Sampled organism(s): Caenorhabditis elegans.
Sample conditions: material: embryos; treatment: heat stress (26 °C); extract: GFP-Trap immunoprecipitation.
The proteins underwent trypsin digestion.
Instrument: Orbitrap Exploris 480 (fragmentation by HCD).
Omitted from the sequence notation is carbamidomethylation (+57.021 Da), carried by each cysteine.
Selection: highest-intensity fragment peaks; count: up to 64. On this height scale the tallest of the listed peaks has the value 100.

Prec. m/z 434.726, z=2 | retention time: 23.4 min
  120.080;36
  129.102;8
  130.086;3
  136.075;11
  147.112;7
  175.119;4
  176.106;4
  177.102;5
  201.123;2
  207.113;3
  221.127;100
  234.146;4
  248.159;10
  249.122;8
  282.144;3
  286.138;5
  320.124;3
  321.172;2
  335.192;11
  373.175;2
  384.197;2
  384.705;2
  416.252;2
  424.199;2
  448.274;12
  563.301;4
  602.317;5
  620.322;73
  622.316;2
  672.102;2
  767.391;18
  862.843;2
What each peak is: 120.080 -> F immonium | 129.102 -> y1-H2O | 130.086 -> y1-NH3 | 147.112 -> y1 | 201.123 -> LS internal | 221.127 -> a2 | 248.159 -> y2 | 249.122 -> b2 | 286.138 -> GDL internal | 320.124 -> FGD internal | 335.192 -> y3 | 384.197 -> y7++ | 448.274 -> y4 | 563.301 -> y5 | 602.317 -> y6-H2O | 620.322 -> y6 | 767.391 -> y7
Top candidate: TFGDLSTK
Probability correct: 0.99
Could also be: none
PTMs: none | Formula: C38H61N9O14 | Theoretical neutral mass: 867.4338 Da | Intensity explained: 85% | Bonds covered: 7 of 7 | Source protein: Probable serine--tRNA ligase, cytoplasmic (sars-1, Q18678) | Residues: 158-165 | Organism: Caenorhabditis elegans | Measured neutral mass: 867.437 Da | Residues whose order the peaks leave open: none